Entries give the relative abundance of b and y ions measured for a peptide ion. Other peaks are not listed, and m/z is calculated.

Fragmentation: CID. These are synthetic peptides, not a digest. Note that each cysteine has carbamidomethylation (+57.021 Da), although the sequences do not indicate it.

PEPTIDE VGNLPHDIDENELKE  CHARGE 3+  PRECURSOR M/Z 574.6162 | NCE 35
> 195.123 1 (y3(2+))
> 259.645 2 (y4(2+))
> 271.140 63 (b3)
> 276.155 37 (y2)
> 309.672 9 (b6(2+))
> 316.666 7 (y5(2+))
> 367.185 28 (b7(2+))
> 381.187 7 (y6(2+))
> 384.224 54 (b4)
> 389.239 65 (y3)
> 423.727 5 (b8(2+))
> 438.701 5 (y7(2+))
> 481.241 72 (b9(2+))
> 481.277 72 (b5)
> 495.243 7 (y8(2+))
> 518.282 31 (y4)
> 545.762 35 (b10(2+))
> 552.756 26 (y9(2+))
> 602.783 22 (b11(2+))
> 618.336 13 (b6)
> 621.286 62 (y10(2+))
> 632.325 60 (y5)
> 667.305 63 (b12(2+))
> 669.812 389 (y11(2+))
> 723.847 40 (b13(2+))
> 726.354 169 (y12(2+))
> 733.363 15 (b7)
> 761.368 60 (y6)
> 783.376 362 (y13(2+))
> 787.894 123 (b14(2+))
> 811.886 1000 (y14(2+))
> 846.447 19 (b8)
> 876.395 58 (y7)
> 961.474 13 (b9)
> 989.479 19 (y8)
> 1090.516 11 (b10)
> 1104.505 23 (y9)
> 1204.559 2 (b11)
> 1241.564 2 (y10)
> 1333.602 7 (b12)
> 1338.617 8 (y11)
> 1446.686 16 (b13)

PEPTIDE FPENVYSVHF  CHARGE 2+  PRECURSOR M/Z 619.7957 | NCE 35
> 245.128 60 (b2)
> 303.145 189 (y2)
> 374.171 50 (b3)
> 376.192 3 (y6(2+))
> 402.214 32 (y3)
> 488.214 50 (b4)
> 489.246 183 (y4)
> 497.735 10 (y8(2+))
> 537.256 836 (b9(2+))
> 546.261 1000 (y9(2+))
> 587.282 142 (b5)
> 652.309 410 (y5)
> 750.346 49 (b6)
> 751.377 103 (y6)
> 837.378 19 (b7)
> 865.420 160 (y7)
> 936.446 165 (b8)
> 994.463 176 (y8)
> 1073.505 19 (b9)
> 1091.516 43 (y9)

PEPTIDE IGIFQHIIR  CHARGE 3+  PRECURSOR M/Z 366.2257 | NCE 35
> 144.605 1 (y2(2+))
> 171.113 39 (b2)
> 175.119 5 (y1)
> 201.147 1 (y3(2+))
> 269.677 8 (y4(2+))
> 284.197 8 (b3)
> 288.203 21 (y2)
> 333.706 9 (y5(2+))
> 348.695 10 (b6(2+))
> 401.287 15 (y3)
> 405.237 5 (b7(2+))
> 407.240 181 (y6(2+))
> 431.265 2 (b4)
> 461.779 1 (b8(2+))
> 463.782 358 (y7(2+))
> 492.293 1000 (y8(2+))
> 538.346 16 (y4)
> 559.324 1 (b5)
> 666.405 7 (y5)
> 696.383 5 (b6)
> 809.467 4 (b7)
> 813.473 4 (y6)

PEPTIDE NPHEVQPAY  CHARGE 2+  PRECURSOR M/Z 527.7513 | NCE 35
> 182.081 65 (y1)
> 212.103 7 (b2)
> 253.118 14 (y2)
> 349.162 12 (b3)
> 350.171 831 (y3)
> 353.169 6 (b6(2+))
> 401.696 87 (b7(2+))
> 437.214 1000 (b8(2+))
> 470.730 4 (y8(2+))
> 478.204 84 (b4)
> 478.230 84 (y4)
> 577.273 80 (b5)
> 577.298 80 (y5)
> 705.331 899 (b6)
> 706.341 118 (y6)
> 802.384 5 (b7)
> 843.400 25 (y7)
> 873.421 206 (b8)
> 940.452 1 (y8)

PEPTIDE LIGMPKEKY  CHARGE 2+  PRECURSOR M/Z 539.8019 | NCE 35
> 182.081 183 (y1)
> 227.175 225 (b2)
> 284.160 32 (y4(2+))
> 284.197 32 (b3)
> 310.176 831 (y2)
> 385.217 22 (b7(2+))
> 398.207 13 (y6(2+))
> 415.237 5 (b4)
> 426.718 194 (y7(2+))
> 439.219 46 (y3)
> 449.265 167 (b8(2+))
> 483.260 71 (y8(2+))
> 512.290 532 (b5)
> 567.314 7 (y4)
> 640.385 6 (b6)
> 664.366 4 (y5)
> 769.428 193 (b7)
> 795.407 78 (y6)
> 852.428 1000 (y7)
> 897.523 326 (b8)
> 965.512 20 (y8)

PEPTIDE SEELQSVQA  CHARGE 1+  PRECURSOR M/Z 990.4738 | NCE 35
> 317.182 7 (y3)
> 346.124 93 (b3)
> 404.214 12 (y4)
> 459.209 153 (b4)
> 532.273 79 (y5)
> 587.267 168 (b5)
> 645.357 114 (y6)
> 674.299 172 (b6)
> 773.368 1000 (b7)
> 774.399 101 (y7)
> 901.426 631 (b8)
> 903.442 22 (y8)

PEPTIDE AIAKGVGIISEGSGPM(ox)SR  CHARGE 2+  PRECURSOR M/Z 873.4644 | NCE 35
> 256.166 24 (b3)
> 262.151 16 (y2)
> 384.261 77 (b4)
> 409.186 24 (y3)
> 412.274 37 (b9(2+))
> 441.282 125 (b5)
> 462.198 10 (y9(2+))
> 506.239 100 (y4)
> 520.311 18 (b11(2+))
> 540.350 320 (b6)
> 563.261 185 (y5)
> 575.282 32 (y11(2+))
> 592.338 1 (b13(2+))
> 597.372 99 (b7)
> 603.793 10 (y12(2+))
> 650.293 86 (y6)
> 653.327 27 (y13(2+))
> 669.375 26 (b15(2+))
> 681.838 42 (y14(2+))
> 707.314 504 (y7)
> 710.456 386 (b8)
> 745.885 613 (y15(2+))
> 781.404 652 (y16(2+))
> 786.409 36 (b17(2+))
> 823.540 389 (b9)
> 836.357 198 (y8)
> 910.572 106 (b10)
> 923.389 741 (y9)
> 1036.473 725 (y10)
> 1039.615 263 (b11)
> 1096.636 61 (b12)
> 1149.557 187 (y11)
> 1183.668 149 (b13)
> 1206.578 1000 (y12)
> 1240.690 86 (b14)
> 1305.647 158 (y13)
> 1337.742 12 (b15)
> 1362.668 707 (y14)
> 1484.778 28 (b16)
> 1490.763 17 (y15)
> 1561.800 13 (y16)
> 1571.810 21 (b17)

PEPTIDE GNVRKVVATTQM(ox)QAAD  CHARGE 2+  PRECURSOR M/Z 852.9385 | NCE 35
> 276.119 32 (y3)
> 404.178 54 (y4)
> 427.241 92 (b4)
> 551.213 92 (y5)
> 555.336 143 (b5)
> 651.353 25 (b12(2+))
> 654.405 491 (b6)
> 679.272 71 (y6)
> 715.383 328 (b13(2+))
> 717.872 58 (y13(2+))
> 750.901 541 (b14(2+))
> 753.473 928 (b7)
> 767.406 37 (y14(2+))
> 780.319 125 (y7)
> 786.420 1000 (b15(2+))
> 824.428 620 (y15(2+))
> 824.510 620 (b8)
> 881.367 124 (y8)
> 925.558 252 (b9)
> 952.404 277 (y9)
> 1026.605 128 (b10)
> 1051.472 127 (y10)
> 1150.541 46 (y11)
> 1154.664 303 (b11)
> 1278.636 20 (y12)
> 1301.699 132 (b12)
> 1429.758 9 (b13)
> 1434.737 5 (y13)
> 1533.805 4 (y14)

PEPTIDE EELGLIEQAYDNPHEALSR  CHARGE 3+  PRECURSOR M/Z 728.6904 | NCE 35
> 259.092 18 (b2)
> 262.151 4 (y2)
> 288.161 1 (y5(2+))
> 356.690 44 (y6(2+))
> 372.177 15 (b3)
> 375.235 6 (y3)
> 429.198 9 (b4)
> 446.272 18 (y4)
> 542.282 49 (b5)
> 575.315 17 (y5)
> 601.283 167 (y10(2+))
> 655.366 50 (b6)
> 700.831 216 (y12(2+))
> 712.374 11 (y6)
> 765.353 927 (y13(2+))
> 784.409 14 (b7)
> 809.426 24 (y7)
> 821.895 1000 (y14(2+))
> 869.900 6 (b15(2+))
> 878.437 127 (y15(2+))
> 905.418 2 (b16(2+))
> 906.947 340 (y16(2+))
> 912.467 11 (b8)
> 923.469 22 (y8)
> 961.960 1 (b17(2+))
> 963.489 190 (y17(2+))
> 983.504 17 (b9)
> 1005.476 8 (b18(2+))
> 1028.011 8 (y18(2+))
> 1038.496 11 (y9)
> 1146.568 5 (b10)
> 1201.560 10 (y10)
> 1261.595 11 (b11)
> 1272.597 6 (y11)
> 1375.638 6 (b12)
> 1400.655 1 (y12)
> 1529.698 1 (y13)